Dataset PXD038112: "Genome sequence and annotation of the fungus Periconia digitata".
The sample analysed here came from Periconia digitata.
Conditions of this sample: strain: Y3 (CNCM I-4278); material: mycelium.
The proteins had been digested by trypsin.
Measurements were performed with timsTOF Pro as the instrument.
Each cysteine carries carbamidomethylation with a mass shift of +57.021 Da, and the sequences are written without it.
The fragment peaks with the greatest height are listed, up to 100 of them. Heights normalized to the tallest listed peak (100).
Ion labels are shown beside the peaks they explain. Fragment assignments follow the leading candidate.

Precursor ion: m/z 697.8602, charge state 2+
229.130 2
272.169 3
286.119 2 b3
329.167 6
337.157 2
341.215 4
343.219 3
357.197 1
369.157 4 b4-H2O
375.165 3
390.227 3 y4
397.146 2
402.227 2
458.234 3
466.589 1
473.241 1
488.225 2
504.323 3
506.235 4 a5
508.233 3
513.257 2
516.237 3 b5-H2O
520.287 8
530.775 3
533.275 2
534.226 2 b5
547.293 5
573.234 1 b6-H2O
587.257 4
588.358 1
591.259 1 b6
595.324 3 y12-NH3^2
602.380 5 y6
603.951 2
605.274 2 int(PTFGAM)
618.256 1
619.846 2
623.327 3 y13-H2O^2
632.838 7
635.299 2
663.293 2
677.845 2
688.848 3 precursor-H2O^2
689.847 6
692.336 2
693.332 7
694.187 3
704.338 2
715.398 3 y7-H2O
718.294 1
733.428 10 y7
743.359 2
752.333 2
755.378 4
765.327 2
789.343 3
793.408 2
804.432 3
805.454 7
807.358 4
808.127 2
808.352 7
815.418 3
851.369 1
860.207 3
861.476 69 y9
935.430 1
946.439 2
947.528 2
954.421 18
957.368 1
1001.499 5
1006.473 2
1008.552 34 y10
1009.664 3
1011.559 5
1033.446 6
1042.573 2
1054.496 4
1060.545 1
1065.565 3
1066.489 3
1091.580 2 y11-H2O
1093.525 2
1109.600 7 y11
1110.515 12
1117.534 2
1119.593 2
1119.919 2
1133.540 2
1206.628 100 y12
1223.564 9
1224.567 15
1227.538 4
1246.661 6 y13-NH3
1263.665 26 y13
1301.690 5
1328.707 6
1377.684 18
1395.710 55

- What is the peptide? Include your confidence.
  1. MGPTFGAMVLSGVK, probability 99%

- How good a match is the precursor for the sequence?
  We calculate m/z 697.8622, so the error is -2.8 ppm.

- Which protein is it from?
  Thiamine thiazole synthase (PDIGIT_LOCUS7161, A0A9W4UFL5), residues 303 to 316.

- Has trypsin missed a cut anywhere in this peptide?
  Missed cleavages: none.